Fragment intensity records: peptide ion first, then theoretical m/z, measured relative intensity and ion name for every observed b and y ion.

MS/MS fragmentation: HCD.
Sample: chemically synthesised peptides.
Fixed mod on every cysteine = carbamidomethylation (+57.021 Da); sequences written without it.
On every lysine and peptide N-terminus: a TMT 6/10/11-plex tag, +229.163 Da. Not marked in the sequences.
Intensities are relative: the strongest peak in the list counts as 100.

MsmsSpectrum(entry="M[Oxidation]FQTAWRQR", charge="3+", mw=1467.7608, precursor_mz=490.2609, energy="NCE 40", mz_array=[175.119,230.143,303.178,323.183,358.701,377.206,409.225,459.279,473.254,524.274,546.789,583.803,645.358,652.333,716.395,753.380,817.443,824.417,945.501,1092.570], intensity_array=[100,2,43,12,59,35,10,12,14,18,59,2,24,8,14,4,12,2,6,8], ann=["y(1)","y(3)++","y(2)","y(4)++","y(5)++","b(1)","y(6)++","y(3)","y(7)++","b(2)","y(8)++","b(7)++","y(4)","b(3)","y(5)","b(4)","y(6)","b(5)","y(7)","y(8)"])

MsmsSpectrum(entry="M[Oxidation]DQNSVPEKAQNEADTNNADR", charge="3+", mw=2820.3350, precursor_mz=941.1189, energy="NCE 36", mz_array=[175.119,290.146,361.183,377.206,475.226,492.233,589.269,620.291,690.317,734.334,752.398,787.916,805.344,821.366,838.414,851.945,876.381,908.967,920.435,951.461,973.488,1000.995,1005.423,1044.511,1066.520,1101.533,1119.466,1146.530,1165.562,1223.076,1247.525,1318.562,1324.119,1901.915], intensity_array=[70,5,5,5,5,12,8,5,90,5,8,5,10,12,35,5,22,12,100,92,5,15,10,10,10,8,15,2,22,12,10,20,5,8], ann=["y(1)","y(2)","y(3)","b(1)","y(4)","b(2)","y(5)","b(3)","y(6)","b(4)","b(9)++","b(10)++","y(7)","b(5)","y(13)++","b(11)++","y(8)","b(12)++","b(6)","y(15)++","b(13)++","y(16)++","y(9)","y(17)++","b(15)++","y(18)++","y(10)","b(8)","y(19)++","y(20)++","y(11)","y(12)","b(20)++","y(15)"])

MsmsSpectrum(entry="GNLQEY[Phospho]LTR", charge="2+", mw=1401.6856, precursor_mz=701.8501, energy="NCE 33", mz_array=[175.119,276.167,287.192,389.251,401.235,514.319,632.280,642.377,761.323,771.420,1002.466,1014.450,1116.509,1127.534,1228.581], intensity_array=[100,16,22,11,40,24,37,41,17,70,19,40,21,26,25], ann=["y(1)","y(2)","b(1)","y(3)","b(2)","b(3)","y(4)","b(4)","y(5)","b(5)","y(7)","b(6)","y(8)","b(7)","b(8)"])

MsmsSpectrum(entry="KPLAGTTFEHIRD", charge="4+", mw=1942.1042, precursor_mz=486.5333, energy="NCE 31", mz_array=[270.648,290.146,294.218,335.169,399.286,403.230,408.704,434.805,459.227,463.315,513.839,540.289,564.363,637.897,669.331,678.849,702.419,816.400], intensity_array=[36,13,36,10,18,39,21,24,8,36,74,70,100,26,41,6,33,20], ann=["y(4)++","y(2)","b(1)++","y(5)++","b(3)++","y(3)","y(6)++","b(4)++","y(7)++","b(5)++","b(6)++","y(4)","b(7)++","b(8)++","y(5)","y(12)++","b(9)++","y(6)"])

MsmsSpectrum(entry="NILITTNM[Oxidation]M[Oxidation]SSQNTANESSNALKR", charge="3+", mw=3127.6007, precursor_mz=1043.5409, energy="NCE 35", mz_array=[175.119,266.692,323.234,344.213,358.753,415.774,457.297,459.290,502.806,532.377,567.327,570.381,624.349,645.461,659.867,683.465,710.391,716.498,767.413,784.513,830.541,831.442,874.958,885.561,917.573,918.474,999.604,1004.605,1133.648,1146.639,1247.691,1318.728,1419.775,1533.818,1661.877,1748.909,1835.941], intensity_array=[25,1,2,63,3,4,74,6,14,8,3,100,4,5,8,76,5,5,5,31,5,4,8,13,8,3,15,19,11,5,17,20,11,9,3,4,2], ann=["y(1)","y(2)++","y(3)++","b(1)","y(4)++","y(5)++","b(2)","y(6)++","y(7)++","y(2)","y(8)++","b(3)","y(9)++","y(3)","y(10)++","b(4)","y(11)++","y(4)","y(12)++","b(5)","y(5)","y(13)++","y(14)++","b(6)","y(6)","y(15)++","b(7)","y(7)","y(8)","b(8)","y(9)","y(10)","y(11)","y(12)","y(13)","y(14)","y(15)"])

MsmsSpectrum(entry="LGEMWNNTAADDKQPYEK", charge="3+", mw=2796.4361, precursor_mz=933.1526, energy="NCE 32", mz_array=[343.254,376.276,400.276,505.318,529.318,625.879,660.359,668.382,683.393,740.906,765.434,776.425,811.943,846.438,862.467,893.493,919.488,952.982,960.481,976.510,1017.012,1065.538,1069.550,1074.524,1135.070,1147.070,1175.572,1211.591,1228.102,1246.609,1250.751,1317.646,1365.778,1432.673,1547.700,1551.842], intensity_array=[26,37,7,11,30,100,22,7,56,7,85,15,7,15,11,11,11,22,15,15,44,4,15,11,11,4,7,15,19,7,7,4,4,22,22,4], ann=["b(1)","y(1)","b(2)","y(2)","b(3)","y(6)++","b(4)","y(3)","y(7)++","y(8)++","y(4)","y(9)++","y(10)++","b(5)","y(11)++","y(5)","y(12)++","b(13)++","b(6)","y(13)++","b(14)++","b(15)++","y(14)++","b(7)","y(15)++","b(16)++","b(8)","b(17)++","y(17)++","b(9)","y(6)","b(10)","y(7)","b(11)","b(12)","y(9)"])

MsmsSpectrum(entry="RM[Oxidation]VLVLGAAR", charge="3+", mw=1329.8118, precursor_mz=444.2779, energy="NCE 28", mz_array=[175.119,193.639,244.153,267.157,316.691,317.193,373.233,374.215,422.767,479.309,487.299,507.820,543.339,578.857,586.367,699.451,798.520], intensity_array=[78,25,16,30,16,9,28,100,60,26,95,34,68,36,61,12,13], ann=["y(1)","b(1)++","y(5)++","b(2)++","b(3)++","y(3)","b(4)++","y(4)","b(5)++","b(6)++","y(5)","b(7)++","b(8)++","b(9)++","y(6)","y(7)","y(8)"])

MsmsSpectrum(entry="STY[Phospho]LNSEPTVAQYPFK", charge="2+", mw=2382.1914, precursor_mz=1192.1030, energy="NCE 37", mz_array=[317.202,376.276,418.250,523.344,620.397,661.280,774.364,783.460,888.407,911.519,975.439,982.556,1081.624,1104.481,1279.725,1401.650,1472.687,1495.799], intensity_array=[15,42,15,6,100,13,10,27,15,7,5,12,3,21,11,1,2,1], ann=["b(1)","y(1)","b(2)","y(2)","y(3)","b(3)","b(4)","y(4)","b(5)","y(5)","b(6)","y(6)","y(7)","b(7)","y(9)","b(10)","b(11)","y(11)"])

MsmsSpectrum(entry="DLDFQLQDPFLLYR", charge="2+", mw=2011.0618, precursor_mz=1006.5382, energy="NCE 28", mz_array=[175.119,338.182,345.197,451.266,458.281,564.350,573.308,720.377,808.472,848.435,923.499,961.519,1051.557,1089.578,1164.641,1204.605,1292.700,1439.768], intensity_array=[9,5,13,4,7,2,39,6,100,7,3,5,2,3,2,33,1,3], ann=["y(1)","y(2)","b(1)","y(3)","b(2)","y(4)","b(3)","b(4)","y(6)","b(5)","y(7)","b(6)","y(8)","b(7)","y(9)","b(8)","y(10)","y(11)"])